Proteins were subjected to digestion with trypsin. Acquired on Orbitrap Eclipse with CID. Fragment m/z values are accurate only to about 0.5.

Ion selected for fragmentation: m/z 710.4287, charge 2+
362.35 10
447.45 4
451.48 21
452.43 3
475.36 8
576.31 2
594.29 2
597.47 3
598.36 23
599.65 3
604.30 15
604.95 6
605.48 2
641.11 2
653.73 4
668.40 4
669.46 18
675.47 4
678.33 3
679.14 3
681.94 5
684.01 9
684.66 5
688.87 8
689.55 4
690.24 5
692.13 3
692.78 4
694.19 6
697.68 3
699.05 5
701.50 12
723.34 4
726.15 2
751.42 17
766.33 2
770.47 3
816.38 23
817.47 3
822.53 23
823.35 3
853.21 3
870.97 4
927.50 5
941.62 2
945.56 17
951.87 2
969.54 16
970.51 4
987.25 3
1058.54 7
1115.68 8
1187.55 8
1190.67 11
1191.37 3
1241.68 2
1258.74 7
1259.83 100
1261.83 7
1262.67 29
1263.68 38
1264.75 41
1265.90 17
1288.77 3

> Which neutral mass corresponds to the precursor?
Neutral mass: 1418.843 Da; formula: (m/z − 1.00728) × 2.

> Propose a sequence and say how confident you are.
[+304.2071]-GIEFAFK[+304.2071]
Probability correct: 99%

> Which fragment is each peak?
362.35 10 b1
447.45 4 a2
451.48 21 y1
452.43 3 y1 13C
475.36 8 b2
576.31 2 a3
594.29 2 ?
597.47 3 ?
598.36 23 y2
599.65 3 ?
604.30 15 b3
604.95 6 ?
605.48 2 ?
641.11 2 ?
653.73 4 ?
668.40 4 ?
669.46 18 y3
675.47 4 ?
678.33 3 ?
679.14 3 ?
681.94 5 ?
684.01 9 ?
684.66 5 ?
688.87 8 ?
689.55 4 ?
690.24 5 ?
692.13 3 ?
692.78 4 ?
694.19 6 ?
697.68 3 ?
699.05 5 ?
701.50 12 precursor-18^2+
723.34 4 ?
726.15 2 ?
751.42 17 b4
766.33 2 ?
770.47 3 ?
816.38 23 y4
817.47 3 y4 13C
822.53 23 b5
823.35 3 b5 13C
853.21 3 ?
870.97 4 ?
927.50 5 y5-18
941.62 2 ?
945.56 17 y5
951.87 2 ?
969.54 16 b6
970.51 4 b6 13C
987.25 3 ?
1058.54 7 y6
1115.68 8 ?
1187.55 8 ?
1190.67 11 ?
1191.37 3 ?
1241.68 2 ?
1258.74 7 ?
1259.83 100 ?
1261.83 7 ?
1262.67 29 ?
1263.68 38 ?
1264.75 41 ?
1265.90 17 ?
1288.77 3 ?